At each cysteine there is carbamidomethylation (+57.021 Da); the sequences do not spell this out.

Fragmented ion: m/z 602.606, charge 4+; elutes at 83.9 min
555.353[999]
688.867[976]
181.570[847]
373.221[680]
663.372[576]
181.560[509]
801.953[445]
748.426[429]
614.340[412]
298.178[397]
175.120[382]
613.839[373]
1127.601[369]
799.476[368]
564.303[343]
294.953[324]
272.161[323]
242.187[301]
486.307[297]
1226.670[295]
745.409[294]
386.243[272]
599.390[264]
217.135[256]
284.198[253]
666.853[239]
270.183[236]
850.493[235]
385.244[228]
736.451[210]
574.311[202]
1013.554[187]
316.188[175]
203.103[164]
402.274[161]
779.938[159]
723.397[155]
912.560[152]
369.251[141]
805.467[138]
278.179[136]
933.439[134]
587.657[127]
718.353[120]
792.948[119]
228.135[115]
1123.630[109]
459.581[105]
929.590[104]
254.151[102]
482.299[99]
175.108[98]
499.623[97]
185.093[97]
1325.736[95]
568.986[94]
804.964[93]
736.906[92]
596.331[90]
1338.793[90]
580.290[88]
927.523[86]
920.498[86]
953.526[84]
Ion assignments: {"175.120": "y1+ +R", "373.221": "y3+ +PT", "486.307": "y4+ +L", "599.390": "y5+ +L", "736.451": "y6+ +H", "850.493": "y7+ +N", "1013.554": "y8+ +Y", "1127.601": "y9+ +N", "564.303": "y9++", "1226.670": "y10+ +V", "613.839": "y10++", "1325.736": "y11+ +V", "663.372": "y11++", "748.426": "y12++ +K(+42.01)", "804.964": "y13++ +I", "272.161": "b2+ +TK(+42.01)", "385.244": "b3+ +I", "555.353": "b4+ +K(+42.01)", "278.179": "b4++", "799.476": "b6+ +PF", "912.560": "b7+ +I", "254.151": "b2-H2O+", "242.187": "internal K(+42.01)V-CO", "270.183": "internal K(+42.01)V", "284.198": "internal K(+42.01)I", "369.251": "internal K(+42.01)VV", "614.340": "y10++ isotope", "805.467": "y13++ isotope"}
Leading candidate: TK(+42.01)IK(+42.01)PFIK(+42.01)VVNYNHLLPTR
ID confidence: moderate, 75%

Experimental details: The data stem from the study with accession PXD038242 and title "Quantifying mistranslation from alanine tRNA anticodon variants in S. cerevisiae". In terms of species, the sample is from Saccharomyces cerevisiae. Sample conditions: material: cells; medium: medium lacking leucine and uracil. For digestion, trypsin was used. Fragment spectra were generated by HCD and measured on Orbitrap Eclipse.